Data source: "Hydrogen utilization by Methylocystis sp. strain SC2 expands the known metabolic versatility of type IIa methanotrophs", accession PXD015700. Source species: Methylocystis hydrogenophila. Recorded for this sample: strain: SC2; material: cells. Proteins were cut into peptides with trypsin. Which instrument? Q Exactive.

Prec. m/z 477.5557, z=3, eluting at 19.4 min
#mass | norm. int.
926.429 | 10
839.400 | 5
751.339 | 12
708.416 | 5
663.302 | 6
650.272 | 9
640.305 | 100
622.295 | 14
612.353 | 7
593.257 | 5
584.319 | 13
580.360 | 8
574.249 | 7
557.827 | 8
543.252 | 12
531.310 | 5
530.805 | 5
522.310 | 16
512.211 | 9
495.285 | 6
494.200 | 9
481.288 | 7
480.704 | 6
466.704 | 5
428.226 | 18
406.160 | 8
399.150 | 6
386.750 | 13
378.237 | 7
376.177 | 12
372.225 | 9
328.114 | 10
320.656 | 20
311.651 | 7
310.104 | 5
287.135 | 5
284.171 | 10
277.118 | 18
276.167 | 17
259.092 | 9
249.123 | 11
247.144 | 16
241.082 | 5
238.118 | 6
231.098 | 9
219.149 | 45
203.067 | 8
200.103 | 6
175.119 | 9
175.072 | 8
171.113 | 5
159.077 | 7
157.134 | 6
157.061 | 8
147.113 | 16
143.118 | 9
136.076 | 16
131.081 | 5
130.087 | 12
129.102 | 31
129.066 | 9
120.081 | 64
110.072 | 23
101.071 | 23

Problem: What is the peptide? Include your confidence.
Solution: VFEESAQPDGSHK, almost certain

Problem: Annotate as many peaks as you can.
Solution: 101.071 imm Q | 110.072 imm H | 120.081 imm F | 129.102 y1-H2O | 130.087 y1-NH3 | 131.081 int. SA-CO | 147.113 y1 | 159.077 int. SA | 200.103 int. AQ | 219.149 a2 | 231.098 int. EE-CO | 241.082 int. EE-H2O | 247.144 b2 | 249.123 int. FE-CO | 259.092 int. EE | 277.118 int. FE | 284.171 y2 | 287.135 int. SAQ | 311.651 y6-H2O^2 | 320.656 y6^2 | 406.160 int. FEE | 428.226 y4 | 494.200 int. PDGSH | 543.252 y5 | 574.249 b5-H2O | 622.295 y6-H2O | 640.305 y6 | 663.302 b6 | 751.339 y7-NH3 | 839.400 y8 | 926.429 y9